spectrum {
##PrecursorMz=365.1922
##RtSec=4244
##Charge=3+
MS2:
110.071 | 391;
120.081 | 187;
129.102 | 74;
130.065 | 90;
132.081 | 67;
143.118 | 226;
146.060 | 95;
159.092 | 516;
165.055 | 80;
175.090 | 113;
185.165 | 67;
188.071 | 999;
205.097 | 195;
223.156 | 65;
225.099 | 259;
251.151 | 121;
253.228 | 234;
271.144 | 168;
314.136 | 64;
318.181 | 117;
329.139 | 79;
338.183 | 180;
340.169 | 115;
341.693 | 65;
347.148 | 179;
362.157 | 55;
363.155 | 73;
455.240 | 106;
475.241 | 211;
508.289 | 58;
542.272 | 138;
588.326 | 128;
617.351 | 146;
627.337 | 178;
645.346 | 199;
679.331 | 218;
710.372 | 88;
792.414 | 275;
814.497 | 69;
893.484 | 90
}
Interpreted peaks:
- H immonium, 110.071
- W immonium, 159.092
- a2, 175.090
- y1, 205.097
- y2, 318.181
- IHS internal, 338.183
- y5(2+), 340.169
- HSH internal, 362.157
- y3, 455.240
- IHSH internal, 475.241
- y4, 542.272
- y5, 679.331
- y6, 792.414
Rank 1: MAVIHSHLW
ID confidence: 99%
Competing matches: none
Calculated mass: 1092.5539 Da | Precursor error: +0.8 ppm | Share of listed intensity explained: 39% | Bonds covered: 6 of 8 | Source protein: Membrane-spanning 4-domains subfamily A member 4A (MS4A4A, Q96JQ5) | Location: 43-51 | Taxon: Homo sapiens | Precursor neutral mass: 1092.555 Da | Order taken from the database: M1-V3

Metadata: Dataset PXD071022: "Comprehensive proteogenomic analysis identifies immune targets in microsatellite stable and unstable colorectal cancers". Source species: Homo sapiens. Recorded for this sample: material: primary tumor tissue (colon); clinical group: colorectal adenocarcinoma; extract: HLA class I peptides (W6/32 immunoprecipitation). Digestion: none; peptides measured without protease treatment. Spectra were acquired on Orbitrap Ascend.